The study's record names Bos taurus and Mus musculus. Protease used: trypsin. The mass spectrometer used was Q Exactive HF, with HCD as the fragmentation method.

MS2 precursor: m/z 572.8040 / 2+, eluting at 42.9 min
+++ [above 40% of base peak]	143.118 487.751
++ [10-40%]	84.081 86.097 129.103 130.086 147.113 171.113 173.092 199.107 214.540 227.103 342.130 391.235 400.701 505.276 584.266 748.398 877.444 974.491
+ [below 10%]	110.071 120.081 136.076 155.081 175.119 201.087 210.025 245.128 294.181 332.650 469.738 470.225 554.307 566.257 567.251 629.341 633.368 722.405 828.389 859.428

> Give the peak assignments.
immonium K-17 at 84.081, immonium L/I at 86.097, immonium F at 120.081, y1-18 at 129.103, y1-17 at 130.086, a2 at 143.118, y1 at 147.113, b2 at 171.113, internal PE-28 at 199.107, internal PE at 227.103, internal PF at 245.128, y2 at 294.181, internal PED at 342.130, y3 at 391.235, internal PEDK at 470.225, y8^2 at 487.751, y4 at 505.276, internal PEDKN at 584.266, y5 at 633.368, y6 at 748.398, y7-18 at 859.428, y7 at 877.444, y8 at 974.491

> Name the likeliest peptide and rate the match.
GIPEDKNPFK
Probability correct: 99%

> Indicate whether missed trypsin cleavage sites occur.
1; cleavage was missed after K6.

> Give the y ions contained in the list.
y1, y2, y3, y4, y5, y6, y7 and y8.

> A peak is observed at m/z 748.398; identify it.
For m/z 748.398, the assignment is y6: the last 6 residues (DKNPFK), charge 1+.